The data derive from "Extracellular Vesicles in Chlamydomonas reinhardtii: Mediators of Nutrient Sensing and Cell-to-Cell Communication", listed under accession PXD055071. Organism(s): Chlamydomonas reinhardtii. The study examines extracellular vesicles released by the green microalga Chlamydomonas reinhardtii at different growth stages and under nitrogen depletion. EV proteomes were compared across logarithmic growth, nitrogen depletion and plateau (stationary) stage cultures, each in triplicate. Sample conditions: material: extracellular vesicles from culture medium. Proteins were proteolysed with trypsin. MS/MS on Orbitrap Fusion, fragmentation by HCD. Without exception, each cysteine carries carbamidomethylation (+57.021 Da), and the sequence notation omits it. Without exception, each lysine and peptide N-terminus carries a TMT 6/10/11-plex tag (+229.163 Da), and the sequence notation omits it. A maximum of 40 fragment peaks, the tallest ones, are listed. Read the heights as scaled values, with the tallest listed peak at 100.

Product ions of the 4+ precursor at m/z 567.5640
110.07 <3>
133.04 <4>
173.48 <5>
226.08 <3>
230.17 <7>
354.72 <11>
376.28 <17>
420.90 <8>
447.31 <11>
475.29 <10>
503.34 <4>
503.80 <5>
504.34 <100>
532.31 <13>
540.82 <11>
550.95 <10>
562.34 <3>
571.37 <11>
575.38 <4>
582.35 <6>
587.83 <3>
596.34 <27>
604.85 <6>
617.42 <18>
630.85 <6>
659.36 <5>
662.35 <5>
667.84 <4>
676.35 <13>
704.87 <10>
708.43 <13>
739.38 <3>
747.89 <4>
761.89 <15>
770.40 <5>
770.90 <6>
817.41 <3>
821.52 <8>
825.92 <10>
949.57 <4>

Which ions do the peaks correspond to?
504.34 = y3, 596.34 = b9++, 617.42 = y4, 376.28 = y1, 761.89 = b12++, 532.31 = b8++, 676.35 = b10++, 708.43 = b4, 447.31 = y2, 571.37 = b3, 354.72 = b4++, 475.29 = b6++, 825.92 = b13++, 704.87 = b11++, 821.52 = b5, 230.17 = whole tag, 503.80 = b7++, 949.57 = b6, 133.04 = imm C(cam), 667.84 = b10-NH3++, 817.41 = b13-NH3++, 110.07 = imm H, 587.83 = b9-NH3++

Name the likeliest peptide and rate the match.
EIVHIQGGQCGNQIGAK
Chance of being right: 99%

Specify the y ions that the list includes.
y1, y2, y3 and y4.

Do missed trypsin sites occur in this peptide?
No site was missed.